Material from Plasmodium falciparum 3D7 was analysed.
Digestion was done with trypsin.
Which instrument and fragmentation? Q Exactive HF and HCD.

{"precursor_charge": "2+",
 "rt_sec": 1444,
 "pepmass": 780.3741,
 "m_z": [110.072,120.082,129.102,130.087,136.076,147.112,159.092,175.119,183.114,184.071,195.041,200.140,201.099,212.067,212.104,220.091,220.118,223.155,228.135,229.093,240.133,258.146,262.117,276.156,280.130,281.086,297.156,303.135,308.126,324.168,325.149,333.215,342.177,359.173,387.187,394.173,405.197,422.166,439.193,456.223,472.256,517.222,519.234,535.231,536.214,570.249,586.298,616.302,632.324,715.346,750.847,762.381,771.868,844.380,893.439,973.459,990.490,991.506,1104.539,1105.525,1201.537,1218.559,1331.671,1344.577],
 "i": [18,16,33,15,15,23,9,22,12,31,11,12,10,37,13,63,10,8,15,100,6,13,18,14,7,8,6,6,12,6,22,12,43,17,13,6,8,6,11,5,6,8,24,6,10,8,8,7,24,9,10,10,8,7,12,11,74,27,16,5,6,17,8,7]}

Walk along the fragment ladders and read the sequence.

Charge 2+ and m/z 780.3741 put the neutral mass of the precursor at 1558.734 Da.

Reading from the C-terminal end, the y series starts at water plus a proton (19.018):
y1 147.112: +128.094 = K
y2 276.156: +129.044 = E
y3 405.197: +129.041 = E
y4 519.234: +114.037 = N
y5 632.324: +113.090 = L/I
y7 893.439: +261.115 = a gap that may be F + N (this step gives no order)
y8 990.490: +97.051 = P
y9 1104.539: +114.049 = N
y11 1331.671: +227.132 = a gap that may be A + R, or L/I + N, or Q + V (this step gives no order)
From: last y ion; to: whole peptide (MH+); difference: 228.07 = perhaps N + N

Series: b; read from: N-terminus; start: a proton (1.007):
b2 229.093: +228.086 = a gap that may be M + P, or N + N (this step gives no order)
b3 342.177: +113.084 = L/I
b4 456.223: +114.046 = N

Putting the steps together: [228.086]LNNP[261.115]LNEEK. This is not a full sequence. I and L are not distinguished.

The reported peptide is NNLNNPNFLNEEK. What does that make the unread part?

228.086: NN, 228.086 by calculation
261.115: NF, 261.111 by calculation
Whole peptide: calculated 1558.738 Da, measured 1558.734.

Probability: 99%
Peaks accounted for: [(120.08, "imm(F)"), (129.10, "y1-18"), (130.09, "y1-17"), (147.11, "y1"), (200.14, "int(NL-28)"), (201.10, "a2"), (212.07, "b2-17"), (212.10, "int(NP)"), (228.14, "int(NL)"), (229.09, "b2"), (258.15, "y2-18"), (262.12, "int(NF)"), (276.16, "y2"), (324.17, "b3-18"), (325.15, "b3-17"), (342.18, "b3"), (359.17, "int(PNF)"), (387.19, "y3-18"), (405.20, "y3"), (439.19, "b4-17"), (456.22, "b4"), (472.26, "int(PNFL)"), (519.23, "y4"), (586.30, "int(PNFLN)"), (632.32, "y5"), (762.38, "y6-17"), (771.87, "parent-17(2+)"), (893.44, "y7"), (973.46, "y8-17"), (990.49, "y8"), (1104.54, "y9"), (1201.54, "y10-17"), (1218.56, "y10"), (1331.67, "y11")]